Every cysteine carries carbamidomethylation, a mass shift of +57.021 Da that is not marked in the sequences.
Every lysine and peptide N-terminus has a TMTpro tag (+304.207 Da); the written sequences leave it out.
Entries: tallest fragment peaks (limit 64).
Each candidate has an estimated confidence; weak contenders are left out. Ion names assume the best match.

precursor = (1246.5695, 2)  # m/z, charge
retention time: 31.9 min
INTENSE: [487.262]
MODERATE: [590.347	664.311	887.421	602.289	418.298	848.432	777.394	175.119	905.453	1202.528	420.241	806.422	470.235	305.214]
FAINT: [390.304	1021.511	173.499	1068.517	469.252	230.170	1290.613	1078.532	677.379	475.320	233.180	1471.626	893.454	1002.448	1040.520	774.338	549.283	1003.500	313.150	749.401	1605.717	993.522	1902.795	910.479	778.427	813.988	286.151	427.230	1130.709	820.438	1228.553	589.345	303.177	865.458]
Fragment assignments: 487.262: y4; 590.347: b3; 887.421: y8; 602.289: y5; 418.298: b1; 175.119: y1; 1202.528: y11; 806.422: b5; 470.235: y4-NH3; 305.214: tag ion; 390.304: a1; 1021.511: b7; 469.252: y4-H2O; 1290.613: b10; 1078.532: b8; 677.379: b4; 475.320: b2; 1471.626: y14; 893.454: b6; 1002.448: y9; 774.338: y7; 1003.500: b7-H2O; 313.150: internal-PSQ; 1605.717: b13; 993.522: a7; 1902.795: y18; 778.427: a5; 286.151: y2-NH3; 303.177: y2; 865.458: a6
Peptide call: LGDSESQGPDAEDLGDDPSQR - 99%
Modifications: only the fixed ones; Measured neutral mass: 2491.124 Da

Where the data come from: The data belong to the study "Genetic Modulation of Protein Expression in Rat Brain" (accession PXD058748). Sample from Rattus norvegicus. Sample details: material: whole brain. Proteolysis was carried out with trypsin. Mass spectrometer Orbitrap Fusion, fragmentation HCD.